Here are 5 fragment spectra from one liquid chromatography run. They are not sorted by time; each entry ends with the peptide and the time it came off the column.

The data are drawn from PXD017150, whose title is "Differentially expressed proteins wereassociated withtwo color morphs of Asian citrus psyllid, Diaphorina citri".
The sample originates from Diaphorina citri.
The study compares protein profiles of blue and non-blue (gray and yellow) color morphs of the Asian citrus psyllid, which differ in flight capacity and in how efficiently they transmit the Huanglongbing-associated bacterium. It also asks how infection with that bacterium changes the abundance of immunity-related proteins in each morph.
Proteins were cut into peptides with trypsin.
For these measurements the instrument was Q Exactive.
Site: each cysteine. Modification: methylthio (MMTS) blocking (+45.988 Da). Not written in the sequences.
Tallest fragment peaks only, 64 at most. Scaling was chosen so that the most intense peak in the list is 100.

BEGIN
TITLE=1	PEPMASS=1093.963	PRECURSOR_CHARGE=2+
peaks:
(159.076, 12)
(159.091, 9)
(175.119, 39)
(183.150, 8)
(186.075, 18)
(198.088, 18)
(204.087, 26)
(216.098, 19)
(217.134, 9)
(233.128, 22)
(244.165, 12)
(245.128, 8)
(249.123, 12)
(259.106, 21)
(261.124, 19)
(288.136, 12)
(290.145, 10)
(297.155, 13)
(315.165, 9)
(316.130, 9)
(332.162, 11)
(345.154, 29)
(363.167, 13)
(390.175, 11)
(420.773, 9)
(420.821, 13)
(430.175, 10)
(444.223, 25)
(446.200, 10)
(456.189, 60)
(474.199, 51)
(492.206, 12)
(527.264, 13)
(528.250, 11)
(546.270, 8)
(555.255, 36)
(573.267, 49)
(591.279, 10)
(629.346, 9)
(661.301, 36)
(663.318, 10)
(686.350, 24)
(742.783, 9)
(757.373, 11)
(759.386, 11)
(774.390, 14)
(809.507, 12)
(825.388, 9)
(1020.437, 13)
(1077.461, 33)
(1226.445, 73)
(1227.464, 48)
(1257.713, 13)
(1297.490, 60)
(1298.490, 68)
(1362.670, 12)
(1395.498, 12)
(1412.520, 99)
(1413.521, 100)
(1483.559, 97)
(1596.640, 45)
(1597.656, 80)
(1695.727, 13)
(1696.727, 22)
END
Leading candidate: EFGGTVLAN[Deamidated]ACGPCIGQWDR
Probability: 98%
Lower-ranked matches: n/a
Annotated peaks:
1413.521: b14
1412.520: y12
1483.559: y13
1597.656: y14 isotope
1226.445: y10
1298.490: y11 isotope
1297.490: y11
474.199: b5-H2O
573.267: b6-H2O
1596.640: y14
175.119: y1
661.301: y5
1077.461: y9
686.350: b7-H2O
1696.727: y15 isotope
259.106: b2-H2O
216.098: GGT internal
198.088: GGT-H2O internal
774.390: y6
1020.437: y8
363.167: FGGT internal
1695.727: y15
1395.498: b14-H2O
249.123: a2
492.206: b5
159.076: GT internal
591.279: b6
290.145: y2
159.091: imm W
315.165: GGTV internal
316.130: b3-H2O
Recorded at 78.7 min

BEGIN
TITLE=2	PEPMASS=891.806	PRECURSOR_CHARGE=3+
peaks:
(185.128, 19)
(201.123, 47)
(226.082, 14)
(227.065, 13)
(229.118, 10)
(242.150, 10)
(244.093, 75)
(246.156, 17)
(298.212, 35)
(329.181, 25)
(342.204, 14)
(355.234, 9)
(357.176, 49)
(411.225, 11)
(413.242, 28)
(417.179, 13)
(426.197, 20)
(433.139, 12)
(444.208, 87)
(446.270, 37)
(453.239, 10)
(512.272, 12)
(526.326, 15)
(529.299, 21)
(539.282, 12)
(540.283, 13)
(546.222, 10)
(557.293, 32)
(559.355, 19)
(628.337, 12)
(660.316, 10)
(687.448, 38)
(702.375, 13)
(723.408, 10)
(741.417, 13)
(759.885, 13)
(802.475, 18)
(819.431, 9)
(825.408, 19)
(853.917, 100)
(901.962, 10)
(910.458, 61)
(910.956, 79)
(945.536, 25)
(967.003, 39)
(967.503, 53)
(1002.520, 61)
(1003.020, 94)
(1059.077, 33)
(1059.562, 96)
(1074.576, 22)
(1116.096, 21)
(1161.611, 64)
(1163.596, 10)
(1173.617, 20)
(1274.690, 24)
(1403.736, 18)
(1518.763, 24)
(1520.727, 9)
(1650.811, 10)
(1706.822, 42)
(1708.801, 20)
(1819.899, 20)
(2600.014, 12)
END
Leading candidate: SLQDIIAILGMDELSEE[Methyl]DKLTVAR
Probability: 85%
Lower-ranked matches: n/a
Annotated peaks:
853.917: y15++
1003.020: y18++ isotope
444.208: b4
910.956: y16++ isotope
244.093: QD internal
1161.611: y10
1002.520: y18++
910.458: y16++
967.503: y17++ isotope
357.176: LQD internal
201.123: b2
1706.822: y15
967.003: y17++
687.448: y6
446.270: y4
298.212: IIA internal
557.293: b5
413.242: DIIA internal
329.181: b3
945.536: y8
1274.690: y11
1518.763: y13
1074.576: y9
529.299: a5
426.197: b4-H2O
1819.899: y16
559.355: y5
825.408: y14++
185.128: IA internal
1403.736: y12
802.475: y7
246.156: y2
342.204: DII internal
702.375: y12++
759.885: y13++
741.417: b7
417.179: LGMD internal
433.139: GMDE internal
539.282: b5-H2O
723.408: b7-H2O
242.150: LQ internal
229.118: DI internal
355.234: AILG internal
Recorded at 98.9 min

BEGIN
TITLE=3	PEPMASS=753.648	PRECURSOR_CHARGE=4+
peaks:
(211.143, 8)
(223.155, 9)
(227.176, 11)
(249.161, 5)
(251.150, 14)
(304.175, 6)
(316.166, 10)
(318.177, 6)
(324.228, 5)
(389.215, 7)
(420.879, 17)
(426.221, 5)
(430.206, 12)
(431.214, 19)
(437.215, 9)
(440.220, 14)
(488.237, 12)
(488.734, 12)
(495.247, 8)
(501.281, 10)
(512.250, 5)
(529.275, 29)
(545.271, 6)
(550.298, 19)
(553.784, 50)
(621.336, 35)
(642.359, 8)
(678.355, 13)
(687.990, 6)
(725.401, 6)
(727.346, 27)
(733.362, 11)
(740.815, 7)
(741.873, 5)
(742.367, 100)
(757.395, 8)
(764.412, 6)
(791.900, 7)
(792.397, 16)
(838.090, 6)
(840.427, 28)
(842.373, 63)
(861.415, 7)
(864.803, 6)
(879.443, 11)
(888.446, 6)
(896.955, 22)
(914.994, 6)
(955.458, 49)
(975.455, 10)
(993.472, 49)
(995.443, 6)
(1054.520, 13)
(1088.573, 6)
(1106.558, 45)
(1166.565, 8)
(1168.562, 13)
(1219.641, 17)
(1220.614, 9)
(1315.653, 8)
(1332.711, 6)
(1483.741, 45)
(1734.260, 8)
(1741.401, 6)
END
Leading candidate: HLADLAGNSNIILPVPAFNVIN[Deamidated]GGSHAGNK
Probability: 99%
Lower-ranked matches: n/a
Annotated peaks:
742.367: y15++
842.373: y9
553.784: b11++
955.458: y10
993.472: b10
1106.558: b11
1483.741: y15
621.336: b6
529.275: PAFNV internal
840.427: y17++
727.346: y8
431.214: b9-H2O++
550.298: b5
1219.641: b12
792.397: b8
440.220: b9++
251.150: b2
1054.520: y11
678.355: b7
1168.562: y12
488.734: b10-NH3++
430.206: PAFN internal
488.237: b10-H2O++
733.362: y15-H2O++
227.176: II internal
879.443: b9
975.455: b10-H2O
316.166: PAF internal
437.215: b4
223.155: a2
211.143: LP internal
495.247: y15+++
1315.653: y13
642.359: PAFNVI internal
861.415: b9-H2O
791.900: y16++
389.215: y4
1332.711: b13
318.177: y3
888.446: y18-NH3++
304.175: b3-H2O
545.271: b11-NH3++
324.228: ILP internal
Recorded at 70.2 min

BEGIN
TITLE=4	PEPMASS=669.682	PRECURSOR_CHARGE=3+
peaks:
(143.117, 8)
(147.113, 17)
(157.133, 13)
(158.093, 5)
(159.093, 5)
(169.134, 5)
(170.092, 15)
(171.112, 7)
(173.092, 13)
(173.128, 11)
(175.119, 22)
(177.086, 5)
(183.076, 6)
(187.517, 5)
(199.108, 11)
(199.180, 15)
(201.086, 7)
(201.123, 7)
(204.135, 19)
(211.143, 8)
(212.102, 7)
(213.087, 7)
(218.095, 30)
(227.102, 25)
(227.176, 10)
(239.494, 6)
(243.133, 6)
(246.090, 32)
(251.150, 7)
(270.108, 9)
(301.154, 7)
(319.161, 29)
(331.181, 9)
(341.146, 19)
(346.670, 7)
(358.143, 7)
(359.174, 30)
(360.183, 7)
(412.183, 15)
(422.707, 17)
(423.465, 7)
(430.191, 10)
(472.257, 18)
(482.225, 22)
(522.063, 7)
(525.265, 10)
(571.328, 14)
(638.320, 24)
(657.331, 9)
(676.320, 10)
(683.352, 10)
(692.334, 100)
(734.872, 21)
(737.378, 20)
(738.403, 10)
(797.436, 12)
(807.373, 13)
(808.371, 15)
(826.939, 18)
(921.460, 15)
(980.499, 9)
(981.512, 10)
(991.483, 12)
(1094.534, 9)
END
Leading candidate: NMIIVPEMVGSVVGVYN[Deamidated]GK
Probability: 99%
Lower-ranked matches: n/a
Annotated peaks:
246.090: b2
359.174: b3
218.095: a2
319.161: y3
638.320: y6
482.225: y4
737.378: y7
204.135: y2
472.257: b4
147.113: y1
571.328: b5
980.499: y10
331.181: a3
358.143: PEM internal
Recorded at 74.9 min

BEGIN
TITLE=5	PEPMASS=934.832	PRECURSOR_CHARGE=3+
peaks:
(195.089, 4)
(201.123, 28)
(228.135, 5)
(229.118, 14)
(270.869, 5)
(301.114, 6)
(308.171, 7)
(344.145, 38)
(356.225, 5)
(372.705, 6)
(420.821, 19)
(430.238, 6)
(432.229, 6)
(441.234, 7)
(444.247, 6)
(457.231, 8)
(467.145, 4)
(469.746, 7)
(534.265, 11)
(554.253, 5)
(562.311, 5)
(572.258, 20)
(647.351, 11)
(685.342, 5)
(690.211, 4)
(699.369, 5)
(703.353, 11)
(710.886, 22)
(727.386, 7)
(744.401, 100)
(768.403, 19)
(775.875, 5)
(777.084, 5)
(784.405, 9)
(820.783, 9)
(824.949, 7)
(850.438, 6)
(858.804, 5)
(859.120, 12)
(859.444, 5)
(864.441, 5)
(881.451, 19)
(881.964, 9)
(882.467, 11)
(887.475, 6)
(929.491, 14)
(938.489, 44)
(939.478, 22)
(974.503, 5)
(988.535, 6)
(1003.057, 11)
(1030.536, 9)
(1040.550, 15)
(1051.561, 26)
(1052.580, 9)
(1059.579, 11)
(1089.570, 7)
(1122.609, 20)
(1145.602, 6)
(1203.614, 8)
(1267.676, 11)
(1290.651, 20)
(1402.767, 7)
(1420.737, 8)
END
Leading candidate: DLDLDINKLNLN[Deamidated]GGAIALGHPLGASGSR
Probability: 98%
Lower-ranked matches: n/a
Annotated peaks:
744.401: y8
938.489: y10
344.145: b3
201.123: a2
1051.561: y11
710.886: y16++
1122.609: y12
572.258: b5
768.403: y17++
881.451: y9
229.118: b2
929.491: y20-H2O++
647.351: y7
882.467: y19++ isotope
534.265: y6
1059.579: y22++
784.405: b15++
881.964: y19++
457.231: b4
469.746: y10++
824.949: y18++
308.171: LGH internal
1402.767: y16-H2O
441.234: y9++
372.705: y8++
301.114: N[Deamidated]GGA internal
432.229: y9-H2O++
864.441: y9-NH3
685.342: b6
228.135: IN internal
554.253: b5-H2O
195.089: GH internal
Recorded at 65.9 min